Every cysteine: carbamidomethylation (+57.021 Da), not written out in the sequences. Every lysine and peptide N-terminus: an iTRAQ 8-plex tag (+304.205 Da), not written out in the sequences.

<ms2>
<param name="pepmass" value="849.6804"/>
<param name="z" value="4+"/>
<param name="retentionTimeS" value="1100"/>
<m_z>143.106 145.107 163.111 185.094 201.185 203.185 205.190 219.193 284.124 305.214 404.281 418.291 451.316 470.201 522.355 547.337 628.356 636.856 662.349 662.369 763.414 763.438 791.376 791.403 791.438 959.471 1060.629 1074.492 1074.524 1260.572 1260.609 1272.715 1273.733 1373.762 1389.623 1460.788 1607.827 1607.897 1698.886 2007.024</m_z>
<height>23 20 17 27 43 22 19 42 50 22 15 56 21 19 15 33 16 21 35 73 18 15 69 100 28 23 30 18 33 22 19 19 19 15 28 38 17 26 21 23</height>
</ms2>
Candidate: LEDEPADADEPSSQFSTPDGDRPIAK, probability 0.99
Modifications: only the fixed ones
Elemental formula: C131[13C]14H227N37[15N]2O54
Mass error: +8.8 ppm
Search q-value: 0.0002
Protein: AIG1-type G domain-containing protein (Ahy_B03g063372, A0A444ZX02)
Position in protein: 86-111
Order not shown by the fragments: P5-D7, A8-D9, P11-Q14, P18-D19, G20-I24
Matched peaks:
PAD internal 284.12
b1 418.29
y1 451.32
y2 522.36
b2 547.34
y9-NH3²⁺ 628.36
y9²⁺ 636.86
b3 662.37
a4 763.41
b4 791.40
y7 1060.63
b7 1074.52
b9 1260.57
y9 1272.72
y10 1373.76
b10 1389.62
y11 1460.79
y12 1607.90
y16 2007.02

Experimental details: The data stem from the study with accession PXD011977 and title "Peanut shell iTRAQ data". The origin of the sample is Arachis hypogaea. Sample conditions: run type: fraction series; material: shell; extract: high-pH reversed-phase peptide fraction; itraq channels: mixed treatment conditions. Protease for the digest: trypsin. Which instrument? TripleTOF 5600.